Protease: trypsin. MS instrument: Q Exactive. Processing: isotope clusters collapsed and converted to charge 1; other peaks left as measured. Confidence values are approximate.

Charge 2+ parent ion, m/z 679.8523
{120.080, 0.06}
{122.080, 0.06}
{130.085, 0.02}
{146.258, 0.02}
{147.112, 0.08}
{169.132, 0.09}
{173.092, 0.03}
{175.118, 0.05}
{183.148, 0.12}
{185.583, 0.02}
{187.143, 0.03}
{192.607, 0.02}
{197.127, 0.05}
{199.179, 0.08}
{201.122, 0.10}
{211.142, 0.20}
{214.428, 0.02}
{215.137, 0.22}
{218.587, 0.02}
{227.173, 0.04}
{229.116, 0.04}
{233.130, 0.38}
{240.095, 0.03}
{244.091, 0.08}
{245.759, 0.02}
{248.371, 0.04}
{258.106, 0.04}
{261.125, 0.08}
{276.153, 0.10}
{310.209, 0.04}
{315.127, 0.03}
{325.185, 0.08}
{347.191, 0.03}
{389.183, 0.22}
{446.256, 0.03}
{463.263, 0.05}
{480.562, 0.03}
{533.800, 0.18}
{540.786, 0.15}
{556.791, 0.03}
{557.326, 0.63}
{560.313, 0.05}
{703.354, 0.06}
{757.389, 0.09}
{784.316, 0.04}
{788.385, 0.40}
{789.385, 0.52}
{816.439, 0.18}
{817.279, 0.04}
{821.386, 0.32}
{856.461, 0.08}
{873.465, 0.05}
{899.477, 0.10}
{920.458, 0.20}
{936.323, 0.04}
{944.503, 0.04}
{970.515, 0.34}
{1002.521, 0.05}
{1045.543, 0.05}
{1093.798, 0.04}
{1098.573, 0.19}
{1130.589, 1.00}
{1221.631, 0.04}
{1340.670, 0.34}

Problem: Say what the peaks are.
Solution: 147.112 (y1 +K) | 276.153 (y2 +E) | 347.191 (y3 +A) | 557.326 (y5 +PL) | 899.477 (y8 +DQV) | 970.515 (y9 +A) | 1098.573 (y10 +Q) | 261.125 (b2 +M[Oxidation]L) | 389.183 (b3 +Q) | 130.085 (y1-NH3) | 540.786 (y10-H2O^2+) | 197.127 (b2-CH4SO) | 325.185 (b3-CH4SO) | 233.130 (a2) | 310.209 (internal VPL) | 315.127 (internal QAD)

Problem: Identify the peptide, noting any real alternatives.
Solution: M[Oxidation]LQADQVPLAEK (99%)

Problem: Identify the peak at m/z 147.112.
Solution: Peak m/z 147.112 -> y1: the last residue (K), charge 1+.

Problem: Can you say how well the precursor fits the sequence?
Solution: By calculation the m/z is 679.8529, which means an error of -0.8 ppm.

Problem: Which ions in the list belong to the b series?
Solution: b2 and b3.